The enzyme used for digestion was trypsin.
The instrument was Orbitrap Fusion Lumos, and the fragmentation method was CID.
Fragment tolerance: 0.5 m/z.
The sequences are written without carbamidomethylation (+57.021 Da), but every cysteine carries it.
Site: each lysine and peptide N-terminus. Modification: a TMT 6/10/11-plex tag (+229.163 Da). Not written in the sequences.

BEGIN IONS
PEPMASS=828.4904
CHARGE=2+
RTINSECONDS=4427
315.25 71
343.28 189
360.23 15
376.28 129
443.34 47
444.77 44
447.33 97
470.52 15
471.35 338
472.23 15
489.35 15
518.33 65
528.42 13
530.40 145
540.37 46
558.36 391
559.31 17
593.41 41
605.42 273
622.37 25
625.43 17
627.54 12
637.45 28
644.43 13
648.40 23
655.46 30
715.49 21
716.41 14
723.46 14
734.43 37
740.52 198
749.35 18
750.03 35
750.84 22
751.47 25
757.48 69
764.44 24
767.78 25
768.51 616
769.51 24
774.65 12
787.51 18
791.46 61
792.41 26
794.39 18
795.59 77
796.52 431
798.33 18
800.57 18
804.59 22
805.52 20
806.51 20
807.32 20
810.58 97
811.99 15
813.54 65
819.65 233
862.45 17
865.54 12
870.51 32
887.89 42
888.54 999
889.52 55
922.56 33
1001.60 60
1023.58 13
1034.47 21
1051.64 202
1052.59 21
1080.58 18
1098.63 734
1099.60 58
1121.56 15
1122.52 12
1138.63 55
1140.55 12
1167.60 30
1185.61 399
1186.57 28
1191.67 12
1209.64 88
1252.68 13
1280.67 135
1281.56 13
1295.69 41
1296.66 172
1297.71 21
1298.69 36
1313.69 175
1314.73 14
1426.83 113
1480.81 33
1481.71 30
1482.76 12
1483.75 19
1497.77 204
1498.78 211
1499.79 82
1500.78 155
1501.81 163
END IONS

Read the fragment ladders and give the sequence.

Precursor at m/z 828.4904 and 2+, hence neutral mass 1654.966 Da.

y-ion series, C-terminus onward, starting at 19.018 (water plus a proton):
y1 376.28: +357.26 = K(+229.16)
y2 447.33: +71.05 = A
y3 518.33: +71.00 = A
y4 605.42: +87.09 = S
y5 734.43: +129.01 = E
y6 791.46: +57.03 = G
y7 888.54: +97.08 = P
y8 1001.60: +113.06 = L/I
y9 1098.63: +97.03 = P
y10 1185.61: +86.98 = S
y11 1313.69: +128.08 = Q
From the final y ion to the full peptide (MH+): 342.28 = L/I with the terminal +229.16

b ladder as read from the N-terminus, with a proton (1.007) as the base:
b1 343.28: +342.27 = L/I with the terminal +229.16
b2 471.35: +128.07 = Q
b3 558.36: +87.01 = S
b4 655.46: +97.10 = P
b5 768.51: +113.05 = L/I
b6 865.54: +97.03 = P
b7 922.56: +57.02 = G
b8 1051.64: +129.08 = E
b9 1138.63: +86.99 = S
b10 1209.64: +71.01 = A
b11 1280.67: +71.03 = A
Whole peptide (MH+, less water) minus the last b ion: 357.29 = K(+229.16)

The matching peptide is LQSPLPGESAAK; 1654.966 Da is its calculated mass. The ladders do not distinguish L from I.

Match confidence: 99%
Peak labels:
* 888.54 = y7
* 1098.63 = y9
* 768.51 = b5
* 1185.61 = y10
* 558.36 = b3
* 471.35 = b2
* 605.42 = y4
* 819.65 = prec-H2O^2+
* 1051.64 = b8
* 740.52 = a5
* 343.28 = b1
* 1313.69 = y11
* 1296.66 = y11-NH3
* 530.40 = a3
* 1280.67 = b11
* 376.28 = y1
* 447.33 = y2
* 1209.64 = b10
* 315.25 = a1
* 518.33 = y3
* 791.46 = y6
* 1001.60 = y8
* 1099.60 = y9 13C
* 1138.63 = b9
* 889.52 = y7 13C
* 443.34 = a2
* 540.37 = b3-H2O
* 444.77 = y7^2+
* 593.41 = y10^2+
* 1295.69 = y11-H2O
* 734.43 = y5
* 922.56 = b7
* 870.51 = y7-H2O
* 1167.60 = y10-H2O
* 655.46 = b4
* 637.45 = b4-H2O
* 1186.57 = y10 13C
* 792.41 = y6 13C
* 751.47 = b5-NH3
* 769.51 = b5 13C
* 1297.71 = y11-NH3 13C
* 1052.59 = b8 13C
* 559.31 = b3 13C
* 472.23 = b2 13C
* 1314.73 = y11 13C
* 1281.56 = b11 13C
* 865.54 = b6